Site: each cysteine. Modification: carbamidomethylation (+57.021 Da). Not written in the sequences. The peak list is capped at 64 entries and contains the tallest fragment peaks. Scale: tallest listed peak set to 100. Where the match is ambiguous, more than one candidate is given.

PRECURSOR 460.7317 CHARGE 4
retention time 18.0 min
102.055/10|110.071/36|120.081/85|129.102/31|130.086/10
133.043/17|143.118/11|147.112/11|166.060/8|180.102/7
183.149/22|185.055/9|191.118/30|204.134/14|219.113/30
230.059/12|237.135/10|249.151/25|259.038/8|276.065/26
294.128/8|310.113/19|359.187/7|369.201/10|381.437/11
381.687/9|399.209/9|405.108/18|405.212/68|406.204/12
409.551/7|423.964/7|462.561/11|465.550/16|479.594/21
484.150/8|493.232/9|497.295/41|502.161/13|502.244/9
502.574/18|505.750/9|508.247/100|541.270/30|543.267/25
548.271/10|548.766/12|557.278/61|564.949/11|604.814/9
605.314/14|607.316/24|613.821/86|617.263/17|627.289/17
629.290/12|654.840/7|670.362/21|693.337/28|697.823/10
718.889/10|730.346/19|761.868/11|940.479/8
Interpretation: FAVHGDARATGREMHGK
Confidence: probable, 90%
Mods: none
Formula: C77H122N28O23S
Calculated monoisotopic mass: 1838.8958 Da
Intensity explained: 47%
Bond coverage: 7 of 16
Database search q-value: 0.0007
Protein: Tubulin polymerization-promoting protein (TPPP, O94811)
Location: 58-74
Taxon: Homo sapiens
Precursor neutral mass: 1838.898 Da
Peak labels:
147.11	y1
204.13	y2
607.32	y11^2
405.21	y11^3
693.34	y13^2
462.56	y13^3
761.87	y14^2
508.25	y14^3
381.44	y14^4
541.27	y15^3
406.20	y15^4
564.95	y16^3
423.96	y16^4
219.11	b2
627.29	b6
129.10	y1-18
130.09	y1-17
191.12	a2
310.11	internal HGD
102.06	E immonium
110.07	H immonium
120.08	F immonium
381.69	y14^4 isotope

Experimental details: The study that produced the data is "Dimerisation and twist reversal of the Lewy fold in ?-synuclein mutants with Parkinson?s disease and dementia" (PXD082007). The material is from Homo sapiens. Peptides were generated by digestion with trypsin. Frag. method: HCD.